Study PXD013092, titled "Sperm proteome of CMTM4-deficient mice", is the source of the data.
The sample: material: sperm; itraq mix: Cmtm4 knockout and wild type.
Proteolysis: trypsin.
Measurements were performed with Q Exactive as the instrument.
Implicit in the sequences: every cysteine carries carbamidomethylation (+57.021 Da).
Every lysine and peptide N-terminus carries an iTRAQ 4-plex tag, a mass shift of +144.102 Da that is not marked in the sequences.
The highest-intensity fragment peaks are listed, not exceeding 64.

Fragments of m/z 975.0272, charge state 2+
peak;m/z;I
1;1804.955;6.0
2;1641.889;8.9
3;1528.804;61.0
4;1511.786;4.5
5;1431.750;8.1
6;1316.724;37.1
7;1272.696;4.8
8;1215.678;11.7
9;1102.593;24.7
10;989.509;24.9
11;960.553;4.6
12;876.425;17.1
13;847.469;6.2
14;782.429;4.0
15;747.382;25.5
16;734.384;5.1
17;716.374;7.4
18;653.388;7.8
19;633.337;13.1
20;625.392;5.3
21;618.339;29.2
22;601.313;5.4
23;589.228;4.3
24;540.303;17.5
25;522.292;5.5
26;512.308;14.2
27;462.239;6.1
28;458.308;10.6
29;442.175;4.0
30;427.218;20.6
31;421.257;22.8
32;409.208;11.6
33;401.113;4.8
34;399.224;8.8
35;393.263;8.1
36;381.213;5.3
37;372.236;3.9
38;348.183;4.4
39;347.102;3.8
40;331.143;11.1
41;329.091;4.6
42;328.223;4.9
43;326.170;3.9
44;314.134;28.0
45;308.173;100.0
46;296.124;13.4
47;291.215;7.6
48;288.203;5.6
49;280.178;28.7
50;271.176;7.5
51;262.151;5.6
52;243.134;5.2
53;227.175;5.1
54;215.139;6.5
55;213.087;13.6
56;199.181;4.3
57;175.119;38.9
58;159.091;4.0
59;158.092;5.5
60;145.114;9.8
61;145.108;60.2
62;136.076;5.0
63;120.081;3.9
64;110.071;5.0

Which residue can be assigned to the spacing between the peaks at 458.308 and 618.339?
With a residue mass of 160.031, cysteine (C) with carbamidomethylation matches the gap of 160.031.

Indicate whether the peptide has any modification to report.
No modification to report.

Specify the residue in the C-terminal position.
Arginine, written R.

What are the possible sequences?
YLPDTLLLEECGLLR
ID confidence: 0.99

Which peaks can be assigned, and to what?
imm. Y (136.076); tag ion (145.108); y1-NH3 (158.092); y1 (175.119); internal LL-CO (199.181); internal PD (213.087); internal TL (215.139); internal LL (227.175); internal LE (243.134); y2-NH3 (271.176); a1 (280.178); y2 (288.203); internal PDT-H2O (296.124); b1 (308.173); internal PDT (314.134); internal LPD (326.170); internal TLL (328.223); internal ECG-H2O (329.091); internal CGL (331.143); internal ECG (347.102); a2 (393.263); b2 (421.257); internal LPDT (427.218); y4 (458.308); internal PDTLL (540.303); y5-NH3 (601.313); y5 (618.339); b4 (633.337); internal PDTLLL (653.388); y12(2+) (716.374); b5 (734.384); y6 (747.382); b6 (847.469); y7 (876.425); b7 (960.553); y8 (989.509); y9 (1102.593); y10 (1215.678); y11 (1316.724); y12 (1431.750); y13-NH3 (1511.786); y13 (1528.804); y14 (1641.889)

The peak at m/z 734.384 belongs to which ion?
For m/z 734.384, the assignment is b5: the first 5 residues (YLPDT), charge 1+.

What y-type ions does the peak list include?
y1, y2, y4, y5, y6, y7, y8, y9, y10, y11, y12, y13 and y14.